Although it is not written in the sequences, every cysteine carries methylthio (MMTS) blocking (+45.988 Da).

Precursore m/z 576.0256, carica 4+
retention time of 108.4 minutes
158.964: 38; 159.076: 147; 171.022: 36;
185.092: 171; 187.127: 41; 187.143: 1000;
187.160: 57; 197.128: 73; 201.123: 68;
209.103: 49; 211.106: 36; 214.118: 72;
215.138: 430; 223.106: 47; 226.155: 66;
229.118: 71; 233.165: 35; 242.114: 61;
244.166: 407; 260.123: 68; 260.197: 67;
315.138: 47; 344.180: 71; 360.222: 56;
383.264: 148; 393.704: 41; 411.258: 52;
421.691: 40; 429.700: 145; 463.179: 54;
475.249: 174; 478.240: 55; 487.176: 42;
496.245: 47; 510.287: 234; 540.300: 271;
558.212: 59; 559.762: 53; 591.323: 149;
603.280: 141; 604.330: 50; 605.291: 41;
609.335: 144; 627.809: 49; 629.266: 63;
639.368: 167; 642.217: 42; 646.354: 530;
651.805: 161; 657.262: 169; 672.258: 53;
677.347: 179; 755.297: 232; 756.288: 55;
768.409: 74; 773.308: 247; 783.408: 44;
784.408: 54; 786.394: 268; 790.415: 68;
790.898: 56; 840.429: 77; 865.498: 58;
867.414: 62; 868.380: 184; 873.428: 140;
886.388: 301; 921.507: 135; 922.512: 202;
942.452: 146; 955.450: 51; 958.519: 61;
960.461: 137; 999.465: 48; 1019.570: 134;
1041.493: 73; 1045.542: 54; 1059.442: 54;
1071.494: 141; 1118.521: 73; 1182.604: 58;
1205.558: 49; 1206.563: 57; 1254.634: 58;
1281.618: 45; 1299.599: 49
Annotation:
y2 +PK 244.166
y6 646.354
y7 +H 783.408
y8 +G 840.429
y9 +D 955.450
y9 2+ 478.240
y10 +Y 1118.521
y10 2+ 559.762
y11 +S 1205.558
y11 2+ 603.280
y12 2+ +P 651.805
b4 487.176
b5 +A 558.212
b6 +N 672.258
b7 +T 773.308
b8 +L 886.388
b9 +L 999.465
y2-H2O 226.155
b7-H2O 755.297
b7-NH3 756.288
b8-H2O 868.380
LLPS internal 411.258
PSYD internal 463.179
PSYDGH internal 657.262
y11 isotope 1206.563
Candidate: LCSHANTLLPSYDGHPASFPK
P(correct): 99%
Precursor mass error: +0.6 ppm
Share of listed intensity explained: 32%
Bond coverage: 13 of 20
Taxon: Saccharomyces cerevisiae
Order taken from the database: L1-H4, P16-F19, P20-K21

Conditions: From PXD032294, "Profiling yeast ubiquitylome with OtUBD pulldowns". The sample material stems from Saccharomyces cerevisiae. Conditions of this sample: material: whole cell lysate, affinity pulldown eluate; medium: YPD; time: mid-exponential phase. Peptides were produced with trypsin as the protease. Acquisition was done on Q Exactive.